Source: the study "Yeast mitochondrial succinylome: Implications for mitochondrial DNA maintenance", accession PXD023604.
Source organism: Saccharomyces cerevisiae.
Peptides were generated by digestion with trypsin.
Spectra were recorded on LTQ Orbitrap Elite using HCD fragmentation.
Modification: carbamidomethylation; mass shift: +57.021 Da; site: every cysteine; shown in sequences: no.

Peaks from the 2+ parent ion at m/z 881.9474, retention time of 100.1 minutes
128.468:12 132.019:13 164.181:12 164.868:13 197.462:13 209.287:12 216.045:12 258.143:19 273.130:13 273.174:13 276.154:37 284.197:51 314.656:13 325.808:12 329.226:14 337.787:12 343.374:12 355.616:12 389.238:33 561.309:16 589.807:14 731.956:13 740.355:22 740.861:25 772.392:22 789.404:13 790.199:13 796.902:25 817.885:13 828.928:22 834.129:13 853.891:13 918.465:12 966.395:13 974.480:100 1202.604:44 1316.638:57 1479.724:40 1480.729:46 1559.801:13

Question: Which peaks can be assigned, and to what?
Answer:
- y2, 276.154
- y3, 389.238
- y9, 974.480
- y10, 1202.604
- y11, 1316.638
- y12, 1479.724
- y12 2+, 740.355
- y13 2+, 796.902
- b3, 284.197
- b5, 561.309
- b6, 789.404
- y2-H2O, 258.143
- b6-NH3, 772.392
- y12 2+ M+1, 740.861
- y12 M+1, 1480.729

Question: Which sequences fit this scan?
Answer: VAIYNK(succ)GDNGEIIEK
P(correct): 99%

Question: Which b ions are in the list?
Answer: b3, b5 and b6.

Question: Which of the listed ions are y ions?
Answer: y2, y3, y9, y10, y11, y12 and y13.